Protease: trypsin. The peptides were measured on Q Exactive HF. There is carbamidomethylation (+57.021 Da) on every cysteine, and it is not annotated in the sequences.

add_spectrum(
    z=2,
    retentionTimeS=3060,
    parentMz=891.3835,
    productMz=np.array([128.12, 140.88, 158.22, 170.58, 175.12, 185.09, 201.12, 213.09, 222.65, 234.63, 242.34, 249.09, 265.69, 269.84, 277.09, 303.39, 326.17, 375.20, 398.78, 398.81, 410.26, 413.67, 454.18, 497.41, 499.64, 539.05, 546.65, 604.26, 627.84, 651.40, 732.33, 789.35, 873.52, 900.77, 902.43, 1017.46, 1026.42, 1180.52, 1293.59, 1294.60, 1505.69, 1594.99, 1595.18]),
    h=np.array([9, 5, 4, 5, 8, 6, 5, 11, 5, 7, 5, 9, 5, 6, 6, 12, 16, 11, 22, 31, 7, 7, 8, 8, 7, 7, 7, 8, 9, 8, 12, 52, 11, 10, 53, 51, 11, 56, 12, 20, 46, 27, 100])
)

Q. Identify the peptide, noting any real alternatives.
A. M(ox)EPDLYDIGGNADEAR
ID confidence: confident

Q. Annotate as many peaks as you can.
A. 1180.52 y11; 902.43 y9; 789.35 y8; 1017.46 y10; 1505.69 y14; 326.17 internal-PDL; 732.33 y7; 375.20 y3; 213.09 b2-CH4SO; 249.09 a2; 175.12 y1; 604.26 internal-PDLYD; 277.09 b2

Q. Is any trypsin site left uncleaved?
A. It has none.

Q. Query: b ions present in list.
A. b2.